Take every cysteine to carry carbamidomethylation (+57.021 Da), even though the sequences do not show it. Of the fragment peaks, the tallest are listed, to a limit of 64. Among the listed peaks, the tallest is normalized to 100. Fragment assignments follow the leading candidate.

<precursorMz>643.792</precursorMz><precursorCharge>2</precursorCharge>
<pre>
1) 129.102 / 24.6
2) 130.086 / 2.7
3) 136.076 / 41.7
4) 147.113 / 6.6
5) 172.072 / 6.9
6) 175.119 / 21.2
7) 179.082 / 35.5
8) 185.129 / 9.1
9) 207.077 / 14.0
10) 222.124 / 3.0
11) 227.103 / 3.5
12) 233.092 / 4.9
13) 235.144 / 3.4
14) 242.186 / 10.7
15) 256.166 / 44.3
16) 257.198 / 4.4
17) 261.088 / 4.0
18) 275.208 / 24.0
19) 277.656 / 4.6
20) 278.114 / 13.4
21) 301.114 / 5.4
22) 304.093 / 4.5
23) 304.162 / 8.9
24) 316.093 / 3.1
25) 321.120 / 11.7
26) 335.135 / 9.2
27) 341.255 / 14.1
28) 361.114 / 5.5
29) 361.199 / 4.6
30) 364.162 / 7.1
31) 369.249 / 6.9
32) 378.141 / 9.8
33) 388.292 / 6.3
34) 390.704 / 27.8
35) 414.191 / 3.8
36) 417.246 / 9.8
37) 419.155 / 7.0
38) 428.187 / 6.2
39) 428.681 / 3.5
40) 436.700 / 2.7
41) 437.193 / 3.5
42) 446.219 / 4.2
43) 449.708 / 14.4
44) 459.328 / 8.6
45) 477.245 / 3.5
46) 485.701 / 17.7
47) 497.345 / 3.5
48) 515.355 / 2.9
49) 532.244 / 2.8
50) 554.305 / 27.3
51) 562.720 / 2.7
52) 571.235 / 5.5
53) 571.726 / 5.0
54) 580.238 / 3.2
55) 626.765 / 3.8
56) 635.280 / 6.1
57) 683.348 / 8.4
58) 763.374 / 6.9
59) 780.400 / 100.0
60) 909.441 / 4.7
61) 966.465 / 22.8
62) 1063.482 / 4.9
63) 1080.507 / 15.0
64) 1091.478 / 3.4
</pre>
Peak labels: 175.119: y1+, 304.162: y2+, 417.246: y3+, 554.305: y4+, 683.348: y5+, 780.400: y6+, 390.704: y6++, 909.441: y7+, 966.465: y8+, 1080.507: y9+, 207.077: b1+, 321.120: b2+, 378.141: b3+, 763.374: y6-NH3+, 446.219: y7-H2O++, 1063.482: y9-NH3+, 532.244: y9-NH3++, 304.093: b2-NH3+, 361.114: b3-NH3+, 179.082: a1+, 635.280: p-NH3++, 172.072: int NG, 227.103: int EP, 301.114: int NGE, 364.162: int PEH, 477.245: int PEHI, 136.076: imm. Y
Sequence: (carb)-YNGEPEHIER
Probability correct: 0.99
Elemental formula: C54H79N17O20
Monoisotopic mass: 1285.5687 Da
Bonds covered: 9 of 9
From protein: Delta(14)-sterol reductase LBR (LBR, Q14739)
Organism: Homo sapiens
Order not fixed by the main ion series: none

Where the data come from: organism=Homo sapiens. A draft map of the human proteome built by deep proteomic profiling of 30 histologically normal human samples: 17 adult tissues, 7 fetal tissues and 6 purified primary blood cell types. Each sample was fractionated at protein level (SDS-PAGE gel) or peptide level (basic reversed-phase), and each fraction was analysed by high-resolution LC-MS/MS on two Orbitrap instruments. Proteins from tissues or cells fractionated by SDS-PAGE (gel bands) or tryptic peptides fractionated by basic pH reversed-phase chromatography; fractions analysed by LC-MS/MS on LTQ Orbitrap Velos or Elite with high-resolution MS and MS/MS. The sample: clinical group: histologically normal; time: adult; material: CD4+ T cells; extract: basic reversed-phase peptide fractionation; method: basic reversed-phase fractionation, LTQ Orbitrap Elite; fraction: 02. Digestion of the proteins employed trypsin. Tandem mass spectra were obtained by HCD.